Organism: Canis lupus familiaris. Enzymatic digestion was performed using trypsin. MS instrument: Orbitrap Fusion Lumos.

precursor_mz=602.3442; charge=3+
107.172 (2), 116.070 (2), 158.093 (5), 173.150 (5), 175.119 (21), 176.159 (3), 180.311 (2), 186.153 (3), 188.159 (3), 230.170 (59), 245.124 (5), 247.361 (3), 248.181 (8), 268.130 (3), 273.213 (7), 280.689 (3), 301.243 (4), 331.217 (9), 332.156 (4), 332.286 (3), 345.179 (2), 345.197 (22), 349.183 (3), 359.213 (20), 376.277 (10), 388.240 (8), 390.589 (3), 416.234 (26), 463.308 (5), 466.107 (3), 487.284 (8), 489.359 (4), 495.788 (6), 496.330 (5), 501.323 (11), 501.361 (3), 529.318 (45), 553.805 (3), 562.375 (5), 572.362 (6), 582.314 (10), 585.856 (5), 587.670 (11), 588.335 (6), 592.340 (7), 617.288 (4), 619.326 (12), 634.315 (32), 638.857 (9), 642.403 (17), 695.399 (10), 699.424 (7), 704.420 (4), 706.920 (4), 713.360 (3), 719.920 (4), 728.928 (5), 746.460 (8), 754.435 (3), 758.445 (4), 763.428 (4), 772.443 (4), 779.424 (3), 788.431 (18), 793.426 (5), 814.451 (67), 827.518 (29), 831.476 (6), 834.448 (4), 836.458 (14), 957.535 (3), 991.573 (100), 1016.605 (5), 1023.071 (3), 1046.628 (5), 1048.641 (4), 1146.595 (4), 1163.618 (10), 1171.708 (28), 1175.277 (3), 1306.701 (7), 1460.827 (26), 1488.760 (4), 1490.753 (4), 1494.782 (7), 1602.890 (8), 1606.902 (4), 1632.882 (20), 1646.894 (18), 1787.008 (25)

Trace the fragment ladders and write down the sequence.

Precursor at m/z 602.3442 and 3+, hence neutral mass 1804.011 Da.

In the y series, reading runs from the C-terminus and begins at water plus a proton (19.018):
y1 175.119: +156.101 = R
y3 349.183: +174.064 = a mass that would fit A + C, or S + S
y(n) 634.315: +285.132 = a mass that would fit E + R, or V + W
y(n) 991.573: +357.258 = K(+229.16)
y(n) 1163.618: +172.045 = a mass that would fit D + G
y(n) 1460.827: +297.209 = unidentified residues
Intact peptide (MH+) less the final y ion: 344.19 = D with the terminal +229.16

The b ladder begins at 1.007 (a proton) and is read from the N-terminus:
b1 345.197: +344.190 = D with the terminal +229.16
b2 416.234: +71.037 = A
b3 529.318: +113.084 = L/I
b4 642.403: +113.085 = L/I
b5 699.424: +57.021 = G
b6 814.451: +115.027 = D
b7 1171.708: +357.257 = K(+229.16)

Putting the steps together: [TMT6plex]-DALLGDK[TMT6plex](285.132 Da)(174.064 Da)R. This is not a full sequence. Any L could be I.

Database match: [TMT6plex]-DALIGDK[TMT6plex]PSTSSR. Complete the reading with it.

- PST: calculated 285.132, observed 285.132
- SS: calculated 174.064, observed 174.064
Calculated mass 1804.010 Da; observed 1804.011 Da.

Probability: 0.99
Interpreted peaks:
m/z 175.119: y1
m/z 349.183: y3
m/z 634.315: y6
m/z 991.573: y7
m/z 553.805: y8++
m/z 1163.618: y9
m/z 582.314: y9++
m/z 638.857: y10++
m/z 695.399: y11++
m/z 1460.827: y12
m/z 345.197: b1
m/z 416.234: b2
m/z 529.318: b3
m/z 642.403: b4
m/z 699.424: b5
m/z 814.451: b6
m/z 1171.708: b7
m/z 728.928: b10++
m/z 772.443: b11++
m/z 158.093: y1-NH3
m/z 245.124: y2-NH3
m/z 332.156: y3-NH3
m/z 617.288: y6-NH3
m/z 487.284: y7-H2O++
m/z 1146.595: y9-NH3
m/z 719.920: b10-H2O++
m/z 763.428: b11-H2O++
m/z 388.240: a2
m/z 501.323: a3
m/z 230.170: intact tag